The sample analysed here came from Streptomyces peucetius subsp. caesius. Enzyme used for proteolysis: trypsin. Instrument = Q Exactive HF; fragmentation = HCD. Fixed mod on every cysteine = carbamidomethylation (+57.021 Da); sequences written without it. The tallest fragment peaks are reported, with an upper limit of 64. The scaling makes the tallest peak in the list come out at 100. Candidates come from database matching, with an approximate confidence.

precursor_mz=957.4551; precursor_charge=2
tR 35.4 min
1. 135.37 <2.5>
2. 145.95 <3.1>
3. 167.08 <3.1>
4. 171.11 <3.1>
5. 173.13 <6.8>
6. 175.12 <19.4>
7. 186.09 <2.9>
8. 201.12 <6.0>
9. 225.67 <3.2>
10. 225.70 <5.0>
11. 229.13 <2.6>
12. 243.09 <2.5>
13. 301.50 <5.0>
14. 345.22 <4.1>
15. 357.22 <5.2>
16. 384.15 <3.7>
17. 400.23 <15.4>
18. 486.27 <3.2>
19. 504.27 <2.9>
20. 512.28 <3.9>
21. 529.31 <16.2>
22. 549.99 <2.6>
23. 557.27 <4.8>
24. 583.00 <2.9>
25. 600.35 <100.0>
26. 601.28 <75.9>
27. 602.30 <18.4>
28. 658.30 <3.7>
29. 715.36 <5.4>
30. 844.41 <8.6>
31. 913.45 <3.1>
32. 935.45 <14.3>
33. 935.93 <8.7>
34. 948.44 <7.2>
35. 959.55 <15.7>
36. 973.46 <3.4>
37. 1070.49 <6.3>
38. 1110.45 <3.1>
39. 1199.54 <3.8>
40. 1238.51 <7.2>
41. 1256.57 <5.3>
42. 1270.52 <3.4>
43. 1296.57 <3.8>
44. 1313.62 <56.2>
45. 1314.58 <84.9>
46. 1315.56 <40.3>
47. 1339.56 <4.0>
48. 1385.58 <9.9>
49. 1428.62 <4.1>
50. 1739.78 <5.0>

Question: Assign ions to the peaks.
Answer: 171.11 -> int VA; 173.13 -> a2; 175.12 -> y1; 201.12 -> b2; 229.13 -> y2-NH3; 357.22 -> b3; 486.27 -> b4; 512.28 -> y5-NH3; 529.31 -> y5; 600.35 -> y6; 601.28 -> b5; 658.30 -> b6; 715.36 -> y7; 844.41 -> y8; 948.44 -> precursor-H2O++; 973.46 -> y9; 1070.49 -> b9; 1199.54 -> b10; 1256.57 -> y11; 1296.57 -> b11-H2O; 1313.62 -> y12; 1314.58 -> b11; 1385.58 -> b12; 1428.62 -> y13; 1739.78 -> b16

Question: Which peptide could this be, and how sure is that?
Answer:
1) TVREDGPWEEDAPSVAR	high, 99%

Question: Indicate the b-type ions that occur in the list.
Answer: b2, b3, b4, b5, b6, b9, b10, b11, b12 and b16.

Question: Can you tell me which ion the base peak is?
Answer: The peak at m/z 600.35 is the ion y6, which here means the last 6 residues (APSVAR), charge 1+.

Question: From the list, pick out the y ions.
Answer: y1, y5, y6, y7, y8, y9, y11, y12 and y13.

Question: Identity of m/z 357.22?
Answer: For m/z 357.22, the assignment is b3: the first 3 residues (TVR), charge 1+.